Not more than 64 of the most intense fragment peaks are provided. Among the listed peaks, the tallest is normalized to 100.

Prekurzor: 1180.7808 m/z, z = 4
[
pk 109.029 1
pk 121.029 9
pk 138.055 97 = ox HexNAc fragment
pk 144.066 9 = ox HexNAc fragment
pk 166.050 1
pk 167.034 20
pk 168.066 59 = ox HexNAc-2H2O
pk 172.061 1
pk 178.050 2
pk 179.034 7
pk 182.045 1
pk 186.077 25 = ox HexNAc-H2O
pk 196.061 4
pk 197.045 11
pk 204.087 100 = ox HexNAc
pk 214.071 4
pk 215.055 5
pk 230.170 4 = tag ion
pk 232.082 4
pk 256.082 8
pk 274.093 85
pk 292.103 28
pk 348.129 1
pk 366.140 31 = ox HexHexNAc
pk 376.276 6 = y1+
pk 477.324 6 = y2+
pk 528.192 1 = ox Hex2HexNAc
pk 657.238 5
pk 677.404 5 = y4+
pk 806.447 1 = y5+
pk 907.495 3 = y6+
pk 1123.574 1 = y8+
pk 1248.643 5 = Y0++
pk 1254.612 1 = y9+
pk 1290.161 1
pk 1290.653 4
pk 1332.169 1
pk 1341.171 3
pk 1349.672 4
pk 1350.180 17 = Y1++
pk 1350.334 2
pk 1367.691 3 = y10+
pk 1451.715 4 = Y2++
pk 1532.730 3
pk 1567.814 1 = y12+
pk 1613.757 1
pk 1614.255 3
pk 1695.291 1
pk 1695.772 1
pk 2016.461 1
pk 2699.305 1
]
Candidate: [TMT6plex]-GPISC[Carbamidomethyl]NATVLMSETEAETK[TMT6plex] plus an N-glycan near 2223 Da; its composition is open, taking the precursor as the M+1 isotope peak (90%)

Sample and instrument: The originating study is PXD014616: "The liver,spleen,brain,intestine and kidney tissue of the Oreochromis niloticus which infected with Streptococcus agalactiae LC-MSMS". Sample from Oreochromis niloticus niloticus. Sample conditions: fraction: 5. The digest was prepared with trypsin. How were the spectra acquired? On Q Exactive, using HCD.